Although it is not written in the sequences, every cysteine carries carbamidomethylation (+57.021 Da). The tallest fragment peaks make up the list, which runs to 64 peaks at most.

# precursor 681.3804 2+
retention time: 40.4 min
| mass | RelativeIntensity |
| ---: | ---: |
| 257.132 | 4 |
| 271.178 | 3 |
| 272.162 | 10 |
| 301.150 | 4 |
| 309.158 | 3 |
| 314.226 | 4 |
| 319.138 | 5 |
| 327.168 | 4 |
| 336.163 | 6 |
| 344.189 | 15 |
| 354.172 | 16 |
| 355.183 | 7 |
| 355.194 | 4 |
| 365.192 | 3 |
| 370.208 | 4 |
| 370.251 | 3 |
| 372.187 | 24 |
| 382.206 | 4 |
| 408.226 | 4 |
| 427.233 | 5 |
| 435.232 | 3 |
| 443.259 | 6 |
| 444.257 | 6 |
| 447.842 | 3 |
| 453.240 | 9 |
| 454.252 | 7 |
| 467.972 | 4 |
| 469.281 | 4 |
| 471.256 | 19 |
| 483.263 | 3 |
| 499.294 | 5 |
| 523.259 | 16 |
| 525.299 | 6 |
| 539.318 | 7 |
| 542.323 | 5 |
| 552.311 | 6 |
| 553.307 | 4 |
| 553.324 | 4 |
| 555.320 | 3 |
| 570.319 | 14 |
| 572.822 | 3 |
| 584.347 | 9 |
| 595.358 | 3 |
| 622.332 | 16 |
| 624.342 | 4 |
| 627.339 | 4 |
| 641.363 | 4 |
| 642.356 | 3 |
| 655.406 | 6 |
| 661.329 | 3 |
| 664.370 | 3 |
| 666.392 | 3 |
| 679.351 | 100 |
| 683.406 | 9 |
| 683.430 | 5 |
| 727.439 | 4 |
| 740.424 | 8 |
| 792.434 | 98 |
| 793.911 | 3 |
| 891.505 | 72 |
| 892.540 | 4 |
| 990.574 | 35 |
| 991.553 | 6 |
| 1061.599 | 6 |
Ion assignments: 272.162 (int(TAV)) | 301.150 (b(4)) | 354.172 (b(5)-H2O) | 365.192 (y(2)) | 372.187 (b(5)) | 443.259 (a(6)) | 453.240 (b(6)-H2O) | 471.256 (b(6)) | 523.259 (y(4)) | 552.311 (b(7)-H2O) | 570.319 (b(7)) | 572.822 (y(11)-H2O++) | 622.332 (y(5)) | 661.329 (y(6)-H2O) | 679.351 (y(6)) | 683.406 (b(8)) | 740.424 (b(9)) | 792.434 (y(7)) | 891.505 (y(8)) | 990.574 (y(9)) | 1061.599 (y(10))
Potential peptides:
#1 AGATAVVIGVSAW[Trp->Kynurenin]R: 0.85
Modifications: oxidation to kynurenine on W13; Monoisotopic mass: 1360.7463 Da; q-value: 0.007; Source protein: Copper resistance protein B (CCNA_01016, A0A0H3C699); Order not fixed by the main ion series: A1-T4, S11-A12, W13-R14

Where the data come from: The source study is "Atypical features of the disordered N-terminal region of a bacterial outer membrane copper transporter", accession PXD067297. The sample was prepared from Caulobacter vibrioides NA1000. The sample was digested using trypsin. Mass spectrometer used: timsTOF Pro.